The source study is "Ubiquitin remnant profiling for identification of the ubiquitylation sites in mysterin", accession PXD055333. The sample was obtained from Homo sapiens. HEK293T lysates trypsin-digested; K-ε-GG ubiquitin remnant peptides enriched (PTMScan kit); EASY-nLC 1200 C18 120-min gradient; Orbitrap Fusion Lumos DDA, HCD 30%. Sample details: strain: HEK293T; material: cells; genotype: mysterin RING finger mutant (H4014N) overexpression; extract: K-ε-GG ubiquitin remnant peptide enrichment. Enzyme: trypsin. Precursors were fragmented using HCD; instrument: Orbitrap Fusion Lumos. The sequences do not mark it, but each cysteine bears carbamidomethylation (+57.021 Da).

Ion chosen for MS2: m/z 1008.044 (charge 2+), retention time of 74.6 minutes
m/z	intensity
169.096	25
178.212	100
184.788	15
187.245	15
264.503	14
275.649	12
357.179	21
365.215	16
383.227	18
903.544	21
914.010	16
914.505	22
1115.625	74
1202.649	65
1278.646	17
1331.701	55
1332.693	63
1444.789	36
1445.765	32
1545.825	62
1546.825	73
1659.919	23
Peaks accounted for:
ion	m/z
y6	903.544
y8	1115.625
y9	1202.649
y10	1331.701
y11	1444.789
y12	1545.825
y15++	914.010
b4	357.179
int. PA	169.096
y15++ isotope	914.505
y10 isotope	1332.693
y12 isotope	1546.825
Candidate sequences:
  STPAITLESPDIK(gg)YPLR	99%
Molecular formula: C90H147N23O29
Bond coverage: 8 of 16
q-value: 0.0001
Protein match: NADH-cytochrome b5 reductase 3 (CYB5R3, P00387)
Species: Homo sapiens
Observed mass: 2014.073 Da
Residues whose order the peaks leave open: S1-T2, P3-A4, P10-D11, I12-R17